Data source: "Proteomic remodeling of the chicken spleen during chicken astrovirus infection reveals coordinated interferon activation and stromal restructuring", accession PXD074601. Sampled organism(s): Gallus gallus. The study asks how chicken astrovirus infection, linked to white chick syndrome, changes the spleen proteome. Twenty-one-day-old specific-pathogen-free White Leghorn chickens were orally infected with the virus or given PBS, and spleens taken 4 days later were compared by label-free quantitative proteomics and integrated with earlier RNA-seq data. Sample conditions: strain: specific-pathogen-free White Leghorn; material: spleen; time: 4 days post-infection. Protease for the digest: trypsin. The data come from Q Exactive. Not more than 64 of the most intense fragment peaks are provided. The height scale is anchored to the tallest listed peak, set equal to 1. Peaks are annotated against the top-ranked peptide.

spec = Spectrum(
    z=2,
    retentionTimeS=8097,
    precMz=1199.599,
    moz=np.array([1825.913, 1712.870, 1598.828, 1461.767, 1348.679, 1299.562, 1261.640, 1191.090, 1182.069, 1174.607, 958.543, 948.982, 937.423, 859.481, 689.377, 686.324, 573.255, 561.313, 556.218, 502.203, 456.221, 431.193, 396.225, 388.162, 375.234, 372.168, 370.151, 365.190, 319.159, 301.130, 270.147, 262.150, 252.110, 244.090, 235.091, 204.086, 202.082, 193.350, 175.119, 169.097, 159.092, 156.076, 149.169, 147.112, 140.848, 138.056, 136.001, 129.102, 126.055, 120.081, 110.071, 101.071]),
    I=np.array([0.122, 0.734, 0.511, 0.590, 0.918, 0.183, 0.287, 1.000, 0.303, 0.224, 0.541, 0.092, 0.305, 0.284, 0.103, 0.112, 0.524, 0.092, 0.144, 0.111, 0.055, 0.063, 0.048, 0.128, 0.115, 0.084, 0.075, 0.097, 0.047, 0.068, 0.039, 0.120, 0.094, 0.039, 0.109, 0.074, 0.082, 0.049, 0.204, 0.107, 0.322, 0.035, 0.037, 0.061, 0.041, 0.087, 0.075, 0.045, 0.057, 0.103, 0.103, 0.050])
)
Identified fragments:
y1 175.119
y2 262.150
y3 375.234
y4 561.313
y5 689.377
y7 859.481
y8 958.543
y10 1174.607
y11 1261.640
y12 1348.679
y13 1461.767
y14 1598.828
y15 1712.870
b2 202.082
b3 388.162
b4 502.203
b6 686.324
b8 937.423
b3-H2O 370.151
b5-NH3 556.218
precursor-NH3 2+ 1191.090
int. NH 252.110
int. WN 301.130
int. INH 365.190
int. WNA 372.168
Imm-Q 101.071
Imm-H 110.071
Imm-W 159.092
Sequence: NSWNAINHLSSTDVGLQWLSR (very high)
Mods: none; Calculated monoisotopic mass: 2397.1826 Da; Share of listed intensity explained: 76%; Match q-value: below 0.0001; Neutral mass: 2397.183 Da; Residues the ladder does not order: N1-S2, A5-I6, T12-D13, G15-L16